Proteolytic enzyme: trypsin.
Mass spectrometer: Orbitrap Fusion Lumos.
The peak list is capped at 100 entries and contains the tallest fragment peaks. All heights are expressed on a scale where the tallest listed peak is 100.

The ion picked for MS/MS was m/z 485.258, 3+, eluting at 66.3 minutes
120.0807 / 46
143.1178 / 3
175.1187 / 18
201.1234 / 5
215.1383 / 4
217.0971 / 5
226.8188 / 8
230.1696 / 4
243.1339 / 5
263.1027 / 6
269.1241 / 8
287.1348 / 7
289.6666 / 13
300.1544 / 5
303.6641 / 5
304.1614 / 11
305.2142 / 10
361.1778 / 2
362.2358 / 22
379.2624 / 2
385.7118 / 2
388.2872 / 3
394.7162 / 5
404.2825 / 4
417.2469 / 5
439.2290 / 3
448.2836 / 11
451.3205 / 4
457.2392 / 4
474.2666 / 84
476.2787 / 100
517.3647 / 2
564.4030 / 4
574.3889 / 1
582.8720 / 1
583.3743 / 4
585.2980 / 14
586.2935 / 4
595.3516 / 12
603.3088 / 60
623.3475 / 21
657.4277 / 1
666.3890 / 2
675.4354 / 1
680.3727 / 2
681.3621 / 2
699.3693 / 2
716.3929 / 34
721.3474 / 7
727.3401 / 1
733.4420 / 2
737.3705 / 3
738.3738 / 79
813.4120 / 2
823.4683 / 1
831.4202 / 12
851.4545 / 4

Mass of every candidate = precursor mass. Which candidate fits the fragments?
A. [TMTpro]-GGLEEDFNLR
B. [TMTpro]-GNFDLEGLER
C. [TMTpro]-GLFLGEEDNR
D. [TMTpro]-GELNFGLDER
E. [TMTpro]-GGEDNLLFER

Chosen: B ([TMTpro]-GNFDLEGLER). Matched b and y ions stand at 2 for A, 12 for B, 2 for C, 3 for D and 3 for E.

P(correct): 99%
Fragment matches: 175.1187 y1; 304.1614 y2; 417.2469 y3; 474.2666 y4; 603.3088 y5; 716.3929 y6; 831.4202 y7; 362.2358 b1; 476.2787 b2; 623.3475 b3; 738.3738 b4; 851.4545 b5; 287.1348 y2-NH3; 457.2392 y4-NH3; 585.2980 y5-H2O; 699.3693 y6-NH3; 813.4120 y7-H2O; 721.3474 b4-NH3; 448.2836 a2; 595.3516 a3; 823.4683 a5; 215.1383 LE-CO internal; 243.1339 LE internal; 263.1027 FD internal; 300.1544 LEG internal; 120.0807 imm. F; 305.2142 intact tag